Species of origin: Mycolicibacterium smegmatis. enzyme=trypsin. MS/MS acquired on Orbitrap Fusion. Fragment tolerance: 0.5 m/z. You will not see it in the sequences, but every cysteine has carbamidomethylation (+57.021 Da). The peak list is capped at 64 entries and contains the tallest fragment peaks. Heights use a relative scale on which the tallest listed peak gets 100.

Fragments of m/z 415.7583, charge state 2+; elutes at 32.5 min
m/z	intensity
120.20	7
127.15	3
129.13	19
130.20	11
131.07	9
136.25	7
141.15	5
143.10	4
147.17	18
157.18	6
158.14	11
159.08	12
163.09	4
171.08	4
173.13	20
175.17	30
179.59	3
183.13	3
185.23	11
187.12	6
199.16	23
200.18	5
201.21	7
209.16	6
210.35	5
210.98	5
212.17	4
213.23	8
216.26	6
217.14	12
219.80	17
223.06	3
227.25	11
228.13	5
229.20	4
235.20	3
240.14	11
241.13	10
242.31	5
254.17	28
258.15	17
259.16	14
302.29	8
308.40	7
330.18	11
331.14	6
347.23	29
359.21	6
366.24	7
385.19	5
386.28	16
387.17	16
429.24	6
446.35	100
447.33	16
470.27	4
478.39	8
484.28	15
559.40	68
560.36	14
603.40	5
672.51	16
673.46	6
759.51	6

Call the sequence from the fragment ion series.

Precursor m/z 415.7583, charge 2+, neutral mass 829.502 Da.

Starting from water plus a proton (19.018), the y series reads from the C-terminus:
y1 175.17: +156.15 = R
y3 347.23: +172.06 = maybe A + T, or D + G; order not shown
y4 446.35: +99.12 = V
y5 559.40: +113.05 = L/I
y6 672.51: +113.11 = L/I
y7 759.51: +87.00 = S
What remains between the final y ion and the whole peptide (MH+)? 71.00 = A

We read the b series from the N-terminus, starting from a proton (1.007):
b2 159.08: +158.07 = maybe A + S, or G + T; order not shown
b4 385.19: +226.11 = maybe E + P, or L/I + L/I; order not shown
b5 484.28: +99.09 = V
MH+ minus water minus the last b ion: 328.22 = a gap of unknown composition

These steps get as far as ASLLV{172.06}R, leaving the gaps open. Each L may be isoleucine.

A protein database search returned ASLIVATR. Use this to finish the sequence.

The gap of 172.06 is AT, calculated 172.085.
Peptide mass: 829.502 Da (calculated).

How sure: 99%
What each peak is:
mz,ion
141.15,b2-H2O
157.18,y1-H2O
158.14,y1-NH3
159.08,b2
175.17,y1
254.17,b3-H2O
258.15,y2-H2O
330.18,y3-NH3
347.23,y3
385.19,b4
429.24,y4-NH3
446.35,y4
447.33,y4+i
484.28,b5
559.40,y5
560.36,y5+i
672.51,y6
673.46,y6+i
759.51,y7